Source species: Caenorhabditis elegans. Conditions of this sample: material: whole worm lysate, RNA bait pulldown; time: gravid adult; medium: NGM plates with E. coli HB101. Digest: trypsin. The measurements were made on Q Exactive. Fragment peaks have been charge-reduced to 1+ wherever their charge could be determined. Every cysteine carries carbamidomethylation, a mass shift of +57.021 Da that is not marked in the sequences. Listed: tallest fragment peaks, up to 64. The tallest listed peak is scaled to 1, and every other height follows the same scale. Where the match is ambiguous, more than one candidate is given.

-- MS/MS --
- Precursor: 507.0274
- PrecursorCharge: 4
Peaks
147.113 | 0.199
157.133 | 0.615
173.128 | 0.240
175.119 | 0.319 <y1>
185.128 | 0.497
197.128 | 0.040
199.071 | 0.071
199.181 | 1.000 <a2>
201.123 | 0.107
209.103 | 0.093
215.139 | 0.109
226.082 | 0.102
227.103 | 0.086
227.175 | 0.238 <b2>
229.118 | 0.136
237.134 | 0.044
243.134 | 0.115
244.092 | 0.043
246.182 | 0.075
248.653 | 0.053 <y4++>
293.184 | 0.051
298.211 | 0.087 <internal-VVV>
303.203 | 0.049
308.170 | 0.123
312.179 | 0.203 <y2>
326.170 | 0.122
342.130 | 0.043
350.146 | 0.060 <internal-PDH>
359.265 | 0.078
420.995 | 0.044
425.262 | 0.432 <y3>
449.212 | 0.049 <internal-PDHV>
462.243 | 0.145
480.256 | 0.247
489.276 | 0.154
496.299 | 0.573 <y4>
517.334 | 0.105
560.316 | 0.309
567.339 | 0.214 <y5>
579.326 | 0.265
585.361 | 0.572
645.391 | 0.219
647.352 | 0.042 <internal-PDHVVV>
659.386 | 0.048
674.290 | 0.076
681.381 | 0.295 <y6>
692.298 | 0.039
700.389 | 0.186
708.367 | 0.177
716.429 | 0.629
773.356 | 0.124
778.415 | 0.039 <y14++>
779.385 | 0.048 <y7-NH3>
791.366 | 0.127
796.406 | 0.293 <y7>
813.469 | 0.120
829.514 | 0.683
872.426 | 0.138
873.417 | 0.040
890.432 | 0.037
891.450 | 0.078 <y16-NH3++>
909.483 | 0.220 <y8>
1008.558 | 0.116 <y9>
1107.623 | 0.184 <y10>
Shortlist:
  LIENPDHVVVLDNAALHR, probability 0.99
Modified residues: none
Chemical formula: C89H145N27O27
Precursor mass error: +0.1 ppm
Explained intensity: 38%
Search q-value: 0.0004
Precursor neutral mass: 2024.080 Da
Order taken from the database: E3-N4, P5-V8